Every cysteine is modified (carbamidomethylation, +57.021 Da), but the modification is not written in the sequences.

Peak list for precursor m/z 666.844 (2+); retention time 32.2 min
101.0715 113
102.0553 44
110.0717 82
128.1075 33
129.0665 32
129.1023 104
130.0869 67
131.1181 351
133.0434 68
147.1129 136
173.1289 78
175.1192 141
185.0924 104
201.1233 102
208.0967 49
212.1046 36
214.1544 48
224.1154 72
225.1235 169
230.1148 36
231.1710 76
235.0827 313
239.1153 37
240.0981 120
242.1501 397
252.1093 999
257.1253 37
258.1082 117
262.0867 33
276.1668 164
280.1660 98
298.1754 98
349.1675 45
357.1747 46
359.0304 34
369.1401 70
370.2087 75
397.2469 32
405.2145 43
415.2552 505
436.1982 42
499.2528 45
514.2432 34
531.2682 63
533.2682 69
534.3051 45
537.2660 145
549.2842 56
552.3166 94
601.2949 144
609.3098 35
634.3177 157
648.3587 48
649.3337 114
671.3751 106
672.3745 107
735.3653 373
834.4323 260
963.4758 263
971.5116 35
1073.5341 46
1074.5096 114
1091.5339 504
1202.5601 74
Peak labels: {"y9": 1091.5339, "b2": 242.1501, "y6": 735.3653, "y8": 963.4758, "y7": 834.4323, "b2-NH3": 225.1235, "y2": 276.1668, "y5": 634.3177, "y9-H2O^2": 537.2660, "y10-H2O^2": 601.2949, "y1": 175.1192, "y9-NH3": 1074.5096, "immonium Q": 101.0715, "b3": 370.2087, "y10-NH3": 1202.5601, "y4": 533.2682, "a2": 214.1544, "QEV internal": 357.1747, "b4": 499.2528, "immonium E": 102.0553, "y3": 405.2145}
Ranking:
1. LQQEVTTQETR 0.99
Modifications: none
Molecular formula: C54H93N17O22
Cleavages seen: 9 of 10
Protein match: Cell division cycle 5-like protein (cdc-5l, G5EFC4)
Organism: Caenorhabditis elegans
Measured neutral mass: 1331.673 Da

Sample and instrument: Species in the dataset: Caenorhabditis elegans and Homo sapiens. For digestion, trypsin was used. The instrument in this experiment was Q Exactive HF; ions were fragmented by HCD.